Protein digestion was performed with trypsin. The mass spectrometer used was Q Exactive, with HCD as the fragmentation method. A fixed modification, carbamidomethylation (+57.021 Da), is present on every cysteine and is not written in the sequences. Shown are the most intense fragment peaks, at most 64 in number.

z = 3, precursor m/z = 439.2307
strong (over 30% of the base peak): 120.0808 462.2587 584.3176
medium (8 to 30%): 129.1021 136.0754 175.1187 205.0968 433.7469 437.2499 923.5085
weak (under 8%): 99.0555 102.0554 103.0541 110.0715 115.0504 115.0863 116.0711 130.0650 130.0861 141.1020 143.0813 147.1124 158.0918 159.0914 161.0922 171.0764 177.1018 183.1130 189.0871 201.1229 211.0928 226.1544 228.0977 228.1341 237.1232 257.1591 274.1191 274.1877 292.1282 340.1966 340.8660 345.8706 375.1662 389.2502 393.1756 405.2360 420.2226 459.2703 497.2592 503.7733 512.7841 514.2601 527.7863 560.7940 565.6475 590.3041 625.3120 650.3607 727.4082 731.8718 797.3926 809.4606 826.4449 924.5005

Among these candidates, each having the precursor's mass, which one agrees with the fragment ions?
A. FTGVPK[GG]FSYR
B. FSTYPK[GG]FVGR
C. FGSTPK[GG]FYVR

Option: C; peptide: FGSTPK[GG]FYVR.

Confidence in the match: 0.99
Peak identities:
immonium F	120.0808
immonium Y	136.0754
y1-NH3	158.0918
internal ST-CO	161.0922
internal ST-H2O	171.0764
y1	175.1187
a2	177.1018
internal ST	189.0871
b2	205.0968
y2-NH3	257.1591
b3-H2O	274.1191
y2	274.1877
b3	292.1282
internal PK[GG]	340.1966
b4-H2O	375.1662
b4	393.1756
y3-NH3	420.2226
y3	437.2499
y6 2+	462.2587
y7-H2O 2+	503.7733
y7 2+	512.7841
y4	584.3176
y6	923.5085